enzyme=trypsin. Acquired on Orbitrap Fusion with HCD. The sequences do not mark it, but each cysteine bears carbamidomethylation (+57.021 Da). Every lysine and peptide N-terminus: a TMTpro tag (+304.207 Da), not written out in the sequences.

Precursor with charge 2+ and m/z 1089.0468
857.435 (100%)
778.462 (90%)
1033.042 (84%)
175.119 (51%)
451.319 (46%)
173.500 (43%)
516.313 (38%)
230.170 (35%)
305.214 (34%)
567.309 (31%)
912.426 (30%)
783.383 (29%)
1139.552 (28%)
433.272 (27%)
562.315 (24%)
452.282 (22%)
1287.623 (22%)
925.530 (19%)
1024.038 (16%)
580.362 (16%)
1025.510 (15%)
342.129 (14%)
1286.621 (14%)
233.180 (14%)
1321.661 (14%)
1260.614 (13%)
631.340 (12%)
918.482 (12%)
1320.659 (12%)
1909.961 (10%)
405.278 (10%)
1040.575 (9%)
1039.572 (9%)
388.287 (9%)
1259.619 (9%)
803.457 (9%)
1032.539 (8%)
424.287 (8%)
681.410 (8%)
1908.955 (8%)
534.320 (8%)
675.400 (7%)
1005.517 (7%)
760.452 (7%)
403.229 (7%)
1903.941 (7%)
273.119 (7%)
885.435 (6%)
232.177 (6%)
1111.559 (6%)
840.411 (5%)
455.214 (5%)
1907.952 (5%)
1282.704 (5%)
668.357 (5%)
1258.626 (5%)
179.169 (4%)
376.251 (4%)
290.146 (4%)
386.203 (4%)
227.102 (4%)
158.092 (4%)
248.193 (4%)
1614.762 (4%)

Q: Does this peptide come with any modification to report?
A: No, there is none to report.

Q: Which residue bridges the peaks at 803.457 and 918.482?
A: Gap: 115.025 | Match: aspartate (D) | Residue mass: 115.027

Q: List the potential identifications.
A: QELQDSLSDPEDILDR, confident, 99%

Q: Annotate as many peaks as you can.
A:
857.435,y7
175.119,y1
516.313,y4
305.214,whole tag
433.272,b1
562.315,b2
342.129,internal DPE
1321.661,b9 M+1
1260.614,y11 M+1
631.340,y5
918.482,b5
1320.659,b9
405.278,a1
1259.619,y11
803.457,b4
534.320,a2
675.400,b3
1005.517,b6
403.229,y3
273.119,y2-NH3
840.411,y7-NH3
455.214,internal PEDI
290.146,y2
386.203,y3-NH3
158.092,y1-NH3

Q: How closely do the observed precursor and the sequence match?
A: The deviation from the calculated m/z of 1089.0483 is -1.4 ppm.

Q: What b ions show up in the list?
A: b1, b2, b3, b4, b5, b6 and b9.